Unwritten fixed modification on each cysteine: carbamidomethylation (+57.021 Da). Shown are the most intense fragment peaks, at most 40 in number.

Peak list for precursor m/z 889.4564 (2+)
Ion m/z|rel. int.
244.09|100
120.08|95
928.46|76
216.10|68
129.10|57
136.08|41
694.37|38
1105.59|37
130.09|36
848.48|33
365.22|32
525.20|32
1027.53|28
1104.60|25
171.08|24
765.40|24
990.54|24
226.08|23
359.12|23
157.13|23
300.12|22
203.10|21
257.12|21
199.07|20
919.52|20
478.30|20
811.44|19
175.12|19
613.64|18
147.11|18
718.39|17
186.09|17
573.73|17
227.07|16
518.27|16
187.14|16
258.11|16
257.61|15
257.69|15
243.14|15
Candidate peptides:
- NEDTTLNAALQELFAK (confidence 99%)
Elemental formula: C77H124N20O28
Calculated mass: 1776.8894 Da
Precursor mass error: +5.0 ppm
Matched intensity: 57%
Bond coverage: 9 of 15
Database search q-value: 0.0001
Order not fixed by the main ion series: N1-E2, T4-L6, L10-E12, F14-A15
Peak labels: 147.11 (y1), 365.22 (y3), 478.30 (y4), 848.48 (y7), 919.52 (y8), 990.54 (y9), 1104.60 (y10), 244.09 (b2), 359.12 (b3), 129.10 (y1-H2O), 130.09 (y1-NH3), 718.39 (y6-NH3), 226.08 (b2-H2O), 227.07 (b2-NH3), 216.10 (a2), 186.09 (internal NA), 203.10 (internal TT), 257.12 (internal NAA), 258.11 (internal QE), 120.08 (imm F)

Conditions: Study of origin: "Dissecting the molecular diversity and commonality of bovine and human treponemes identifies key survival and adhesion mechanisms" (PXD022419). Sample details: material: cell pellet. The digestion used trypsin. Instrument of acquisition: Q Exactive.